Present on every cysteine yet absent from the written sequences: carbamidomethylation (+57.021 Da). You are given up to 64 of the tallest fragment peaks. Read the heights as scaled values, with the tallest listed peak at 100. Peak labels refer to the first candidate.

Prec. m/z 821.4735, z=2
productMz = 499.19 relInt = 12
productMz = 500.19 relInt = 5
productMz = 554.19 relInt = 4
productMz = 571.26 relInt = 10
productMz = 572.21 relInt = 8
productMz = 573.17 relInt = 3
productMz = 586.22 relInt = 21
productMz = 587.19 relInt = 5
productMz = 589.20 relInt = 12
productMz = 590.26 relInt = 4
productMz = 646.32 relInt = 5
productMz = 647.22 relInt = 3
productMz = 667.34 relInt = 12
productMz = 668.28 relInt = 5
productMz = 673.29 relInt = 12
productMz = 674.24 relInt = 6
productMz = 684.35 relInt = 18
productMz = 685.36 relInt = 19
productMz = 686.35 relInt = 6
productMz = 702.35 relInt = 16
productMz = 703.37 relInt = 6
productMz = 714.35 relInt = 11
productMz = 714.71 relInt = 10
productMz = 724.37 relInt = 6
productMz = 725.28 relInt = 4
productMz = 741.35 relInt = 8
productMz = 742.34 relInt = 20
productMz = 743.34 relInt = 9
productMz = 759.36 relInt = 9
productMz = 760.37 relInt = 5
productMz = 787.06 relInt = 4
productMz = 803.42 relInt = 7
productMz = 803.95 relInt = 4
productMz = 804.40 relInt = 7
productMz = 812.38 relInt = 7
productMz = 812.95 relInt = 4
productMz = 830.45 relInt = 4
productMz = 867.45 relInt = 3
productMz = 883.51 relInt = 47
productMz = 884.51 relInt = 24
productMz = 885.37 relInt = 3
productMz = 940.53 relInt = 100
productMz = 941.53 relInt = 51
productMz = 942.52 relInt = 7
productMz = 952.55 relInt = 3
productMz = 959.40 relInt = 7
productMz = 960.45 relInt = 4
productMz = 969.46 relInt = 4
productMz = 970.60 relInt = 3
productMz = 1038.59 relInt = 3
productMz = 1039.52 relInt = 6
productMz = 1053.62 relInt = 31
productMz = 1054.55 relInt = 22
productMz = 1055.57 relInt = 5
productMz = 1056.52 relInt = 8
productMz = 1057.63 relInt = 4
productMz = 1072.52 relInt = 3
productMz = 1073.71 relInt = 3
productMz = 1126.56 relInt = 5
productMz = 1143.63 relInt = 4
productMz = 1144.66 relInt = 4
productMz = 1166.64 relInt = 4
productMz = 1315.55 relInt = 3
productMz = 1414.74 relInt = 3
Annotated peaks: [(499.19, "y5+"), (500.19, "y5+ isotope"), (571.26, "b5-H2O+"), (586.22, "y6+"), (587.19, "y6+ isotope"), (589.20, "b5+"), (590.26, "b5+ isotope"), (673.29, "y7+"), (674.24, "y7+ isotope"), (684.35, "b6-H2O+"), (685.36, "b6-NH3+"), (686.35, "b6-NH3+ isotope"), (702.35, "b6+"), (703.37, "b6+ isotope"), (714.35, "y14++"), (741.35, "b7-H2O+"), (742.34, "b7-NH3+"), (743.34, "b7-NH3+ isotope"), (759.36, "b7+"), (760.37, "b7+ isotope"), (812.38, "precursor-H2O++"), (883.51, "y9+"), (884.51, "y9+ isotope"), (940.53, "y10+"), (941.53, "y10+ isotope"), (952.55, "b9-NH3+"), (969.46, "b9+"), (1038.59, "b10-H2O+"), (1039.52, "b10-NH3+"), (1053.62, "y11+"), (1054.55, "y11+ isotope"), (1056.52, "b10+"), (1057.63, "b10+ isotope"), (1126.56, "b11-NH3+"), (1143.63, "b11+"), (1144.66, "b11+ isotope"), (1166.64, "y12+")]
Proposed peptide: TIFNLLGPLSSPAGVR
Probability correct: 90%
Calculated monoisotopic mass: 1640.9250 Da
Explained intensity: 80%
Precursor neutral mass: 1640.932 Da

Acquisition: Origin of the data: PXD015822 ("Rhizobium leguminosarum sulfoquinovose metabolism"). Source species: Rhizobium cf. leguminosarum. Experimental condition: material: whole cell lysate; treatment: sulfoquinovose. Digestion protease: trypsin. Acquisition: CID on LTQ Orbitrap Elite. Fragment tolerance: 0.5 m/z.